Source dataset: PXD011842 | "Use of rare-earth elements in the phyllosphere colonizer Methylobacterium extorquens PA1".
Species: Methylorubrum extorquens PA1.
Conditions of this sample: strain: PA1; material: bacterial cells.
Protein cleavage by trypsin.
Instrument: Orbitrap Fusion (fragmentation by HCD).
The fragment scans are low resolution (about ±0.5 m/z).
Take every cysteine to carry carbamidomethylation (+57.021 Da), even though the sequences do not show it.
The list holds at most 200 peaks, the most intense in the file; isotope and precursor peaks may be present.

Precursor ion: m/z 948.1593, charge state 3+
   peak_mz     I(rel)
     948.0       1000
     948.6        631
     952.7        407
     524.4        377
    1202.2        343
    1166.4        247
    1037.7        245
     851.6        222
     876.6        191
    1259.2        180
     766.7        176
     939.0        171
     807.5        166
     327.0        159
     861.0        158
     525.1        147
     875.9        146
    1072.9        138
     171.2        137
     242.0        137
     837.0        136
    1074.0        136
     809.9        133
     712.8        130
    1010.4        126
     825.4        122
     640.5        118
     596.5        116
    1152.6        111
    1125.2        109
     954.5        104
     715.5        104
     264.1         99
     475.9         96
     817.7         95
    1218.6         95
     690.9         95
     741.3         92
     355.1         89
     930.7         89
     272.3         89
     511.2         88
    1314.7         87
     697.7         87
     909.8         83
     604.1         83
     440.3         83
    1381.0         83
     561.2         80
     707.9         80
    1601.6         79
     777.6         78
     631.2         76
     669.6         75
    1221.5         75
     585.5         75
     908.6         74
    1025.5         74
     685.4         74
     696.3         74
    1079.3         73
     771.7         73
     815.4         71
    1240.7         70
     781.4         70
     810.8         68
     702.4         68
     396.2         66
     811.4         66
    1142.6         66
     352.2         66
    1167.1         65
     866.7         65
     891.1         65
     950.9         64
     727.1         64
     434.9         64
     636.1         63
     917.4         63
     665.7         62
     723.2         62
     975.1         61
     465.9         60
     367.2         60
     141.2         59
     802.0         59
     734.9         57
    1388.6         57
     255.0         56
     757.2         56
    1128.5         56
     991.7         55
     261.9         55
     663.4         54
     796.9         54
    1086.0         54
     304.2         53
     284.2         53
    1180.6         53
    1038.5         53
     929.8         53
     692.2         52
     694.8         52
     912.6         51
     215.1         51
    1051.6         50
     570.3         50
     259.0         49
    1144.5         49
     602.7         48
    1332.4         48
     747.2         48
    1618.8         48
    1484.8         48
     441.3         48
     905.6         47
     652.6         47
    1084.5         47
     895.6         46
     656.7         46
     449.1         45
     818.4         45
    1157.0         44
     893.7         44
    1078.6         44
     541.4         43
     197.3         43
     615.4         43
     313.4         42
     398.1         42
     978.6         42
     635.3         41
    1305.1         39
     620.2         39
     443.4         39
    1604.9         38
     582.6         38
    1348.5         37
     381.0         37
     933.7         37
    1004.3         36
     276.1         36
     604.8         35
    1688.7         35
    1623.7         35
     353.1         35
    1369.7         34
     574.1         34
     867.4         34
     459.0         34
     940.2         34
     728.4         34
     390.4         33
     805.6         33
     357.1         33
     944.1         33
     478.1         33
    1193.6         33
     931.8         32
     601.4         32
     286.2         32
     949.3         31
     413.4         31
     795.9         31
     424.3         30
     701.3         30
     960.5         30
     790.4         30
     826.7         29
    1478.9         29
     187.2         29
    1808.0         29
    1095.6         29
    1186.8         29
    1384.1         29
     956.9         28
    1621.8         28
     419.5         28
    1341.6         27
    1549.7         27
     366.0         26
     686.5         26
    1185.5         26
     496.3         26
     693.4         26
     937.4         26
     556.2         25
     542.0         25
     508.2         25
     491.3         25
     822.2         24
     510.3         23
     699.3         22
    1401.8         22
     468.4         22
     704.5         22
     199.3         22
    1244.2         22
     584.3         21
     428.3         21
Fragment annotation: none made
Peptide: not identified
Neutral mass: 2841.456 Da